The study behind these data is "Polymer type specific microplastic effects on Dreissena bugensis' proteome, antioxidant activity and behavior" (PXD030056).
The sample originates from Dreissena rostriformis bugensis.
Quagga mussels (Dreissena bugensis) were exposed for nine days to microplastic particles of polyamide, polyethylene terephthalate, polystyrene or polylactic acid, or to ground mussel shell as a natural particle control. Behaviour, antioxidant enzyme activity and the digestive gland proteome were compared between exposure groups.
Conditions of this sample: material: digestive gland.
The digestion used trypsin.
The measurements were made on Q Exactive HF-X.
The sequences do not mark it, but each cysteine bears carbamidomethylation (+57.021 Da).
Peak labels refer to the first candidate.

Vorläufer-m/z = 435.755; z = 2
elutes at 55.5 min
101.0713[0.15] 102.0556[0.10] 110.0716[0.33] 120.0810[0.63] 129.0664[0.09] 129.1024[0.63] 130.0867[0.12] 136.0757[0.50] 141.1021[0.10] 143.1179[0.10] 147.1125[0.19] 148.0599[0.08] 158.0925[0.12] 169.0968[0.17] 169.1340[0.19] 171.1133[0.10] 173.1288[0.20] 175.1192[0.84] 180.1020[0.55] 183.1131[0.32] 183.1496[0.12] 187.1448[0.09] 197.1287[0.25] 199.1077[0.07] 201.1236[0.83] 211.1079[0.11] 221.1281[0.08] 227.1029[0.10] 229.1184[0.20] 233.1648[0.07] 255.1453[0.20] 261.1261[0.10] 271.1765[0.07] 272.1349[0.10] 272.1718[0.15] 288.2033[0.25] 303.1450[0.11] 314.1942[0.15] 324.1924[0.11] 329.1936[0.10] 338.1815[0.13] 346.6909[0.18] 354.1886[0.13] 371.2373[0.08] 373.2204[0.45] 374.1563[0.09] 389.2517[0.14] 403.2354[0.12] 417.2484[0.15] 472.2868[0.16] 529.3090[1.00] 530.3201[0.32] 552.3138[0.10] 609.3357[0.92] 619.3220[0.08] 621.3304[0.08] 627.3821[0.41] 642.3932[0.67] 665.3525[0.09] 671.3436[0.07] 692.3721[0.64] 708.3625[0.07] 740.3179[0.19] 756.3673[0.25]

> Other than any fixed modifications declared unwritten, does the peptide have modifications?
No, there is none to report.

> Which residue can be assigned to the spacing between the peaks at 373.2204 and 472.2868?
The spacing comes out at 99.0664. That corresponds to valine (V), residue mass 99.0684.

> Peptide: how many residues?
Peptide length = 8 residues.

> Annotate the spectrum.
175.1192 y1, 272.1718 y2, 373.2204 y3, 472.2868 y4, 529.3090 y5, 642.3932 y6, 371.2373 y7 2+, 229.1184 b2, 158.0925 y1-NH3, 255.1453 y2-NH3, 211.1079 b2-H2O, 324.1924 b3-H2O, 102.0556 a1, 201.1236 a2

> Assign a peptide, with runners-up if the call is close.
EVLGVTPR
Estimated confidence: near certain, 99%
Other candidates: none

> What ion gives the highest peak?
The identity of the m/z 529.3090 peak is y5: the last 5 residues (GVTPR), charge 1+.

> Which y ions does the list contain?
y1, y2, y3, y4, y5, y6 and y7.

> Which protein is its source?
NAD-dependent epimerase/dehydratase domain-containing protein (DPMN_002050, A0A9D4MLH6, Dreissena polymorpha), residues 319 to 326; it is shared, with other genes numbering 1.

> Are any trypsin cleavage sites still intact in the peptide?
No site was missed.